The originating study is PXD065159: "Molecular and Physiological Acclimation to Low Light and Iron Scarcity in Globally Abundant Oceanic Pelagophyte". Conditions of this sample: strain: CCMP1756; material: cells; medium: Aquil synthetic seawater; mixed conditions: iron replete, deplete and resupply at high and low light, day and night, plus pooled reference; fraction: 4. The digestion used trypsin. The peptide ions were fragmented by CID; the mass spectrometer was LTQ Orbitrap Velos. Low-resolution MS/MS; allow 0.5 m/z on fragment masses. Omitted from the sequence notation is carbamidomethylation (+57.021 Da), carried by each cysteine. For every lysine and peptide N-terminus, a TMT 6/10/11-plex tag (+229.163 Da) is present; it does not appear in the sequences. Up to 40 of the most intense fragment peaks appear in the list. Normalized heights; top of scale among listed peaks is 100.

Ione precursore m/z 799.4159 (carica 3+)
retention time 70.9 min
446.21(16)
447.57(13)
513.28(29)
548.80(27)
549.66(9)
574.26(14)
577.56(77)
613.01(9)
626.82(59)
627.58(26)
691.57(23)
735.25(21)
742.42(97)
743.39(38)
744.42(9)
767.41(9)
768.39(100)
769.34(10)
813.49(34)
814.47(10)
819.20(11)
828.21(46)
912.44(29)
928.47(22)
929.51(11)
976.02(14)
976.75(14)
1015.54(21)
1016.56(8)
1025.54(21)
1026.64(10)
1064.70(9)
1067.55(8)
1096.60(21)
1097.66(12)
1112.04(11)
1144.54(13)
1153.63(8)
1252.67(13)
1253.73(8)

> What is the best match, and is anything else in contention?
STFM[Oxidation]SLLAGVESDAPAGASLAR, probability 99%

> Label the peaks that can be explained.
y4+: 446.21
y6+: 574.26
y8+: 742.42
y9+: 813.49
y10+: 928.47
y11+: 1015.54
y12+: 1144.54
b6+: 912.44
b7+: 1025.54
b8+: 1096.60
b9+: 1153.63
b9++: 577.56
b10+: 1252.67
b10++: 626.82
b11++: 691.57
b14++: 828.21
b18++: 976.02
b21++: 1112.04
y8+ iso1: 743.39
y9+ iso1: 814.47
y10+ iso1: 929.51
y11+ iso1: 1016.56
b7+ iso1: 1026.64
b8+ iso1: 1097.66
b10+ iso1: 1253.73

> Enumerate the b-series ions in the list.
b6, b7, b8, b9, b10, b11, b14, b18 and b21.